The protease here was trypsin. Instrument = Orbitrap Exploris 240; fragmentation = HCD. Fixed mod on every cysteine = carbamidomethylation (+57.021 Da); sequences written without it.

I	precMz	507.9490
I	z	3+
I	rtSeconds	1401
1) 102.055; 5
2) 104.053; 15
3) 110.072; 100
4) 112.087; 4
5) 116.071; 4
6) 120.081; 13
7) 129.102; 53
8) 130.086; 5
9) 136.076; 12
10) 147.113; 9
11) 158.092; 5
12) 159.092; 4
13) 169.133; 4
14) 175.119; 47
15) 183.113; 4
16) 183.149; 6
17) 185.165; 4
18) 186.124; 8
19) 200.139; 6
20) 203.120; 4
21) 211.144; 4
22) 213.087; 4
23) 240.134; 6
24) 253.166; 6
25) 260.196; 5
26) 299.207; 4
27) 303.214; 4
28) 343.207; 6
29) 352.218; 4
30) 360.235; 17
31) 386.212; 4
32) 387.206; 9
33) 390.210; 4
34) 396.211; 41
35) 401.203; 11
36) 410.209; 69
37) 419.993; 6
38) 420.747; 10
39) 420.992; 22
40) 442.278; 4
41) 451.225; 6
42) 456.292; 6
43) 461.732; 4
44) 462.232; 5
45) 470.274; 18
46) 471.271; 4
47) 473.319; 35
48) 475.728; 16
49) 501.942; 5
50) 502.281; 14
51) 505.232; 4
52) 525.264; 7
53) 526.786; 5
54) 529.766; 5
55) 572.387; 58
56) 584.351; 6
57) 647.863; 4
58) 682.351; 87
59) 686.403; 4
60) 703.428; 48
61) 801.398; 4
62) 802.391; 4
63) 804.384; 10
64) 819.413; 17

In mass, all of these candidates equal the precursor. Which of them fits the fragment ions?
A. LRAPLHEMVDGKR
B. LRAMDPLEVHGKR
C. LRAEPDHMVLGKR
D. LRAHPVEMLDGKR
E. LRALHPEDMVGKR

C, namely LRAEPDHMVLGKR. Matched b and y fragment ions: 3 for A, 3 for B, 15 for C, 3 for D and 3 for E.

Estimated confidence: almost certain
Marked peaks: immonium E at 102.055; immonium M at 104.053; immonium H at 110.072; immonium R-NH3 at 112.087; y1-NH3 at 158.092; y1 at 175.119; internal GK at 186.124; internal PD at 213.087; b2-NH3 at 253.166; internal LGK at 299.207; y2 at 303.214; y3-NH3 at 343.207; y6(2+) at 352.218; y3 at 360.235; b7-H2O(2+) at 401.203; b7(2+) at 410.209; y7(2+) at 420.747; a4 at 442.278; y4-NH3 at 456.292; b4 at 470.274; y4 at 473.319; b8(2+) at 475.728; precursor-H2O(3+) at 501.942; b9(2+) at 525.264; y9(2+) at 526.786; y5 at 572.387; b6 at 682.351; y6-NH3 at 686.403; y6 at 703.428; b7-H2O at 801.398; b7-NH3 at 802.391; b7 at 819.413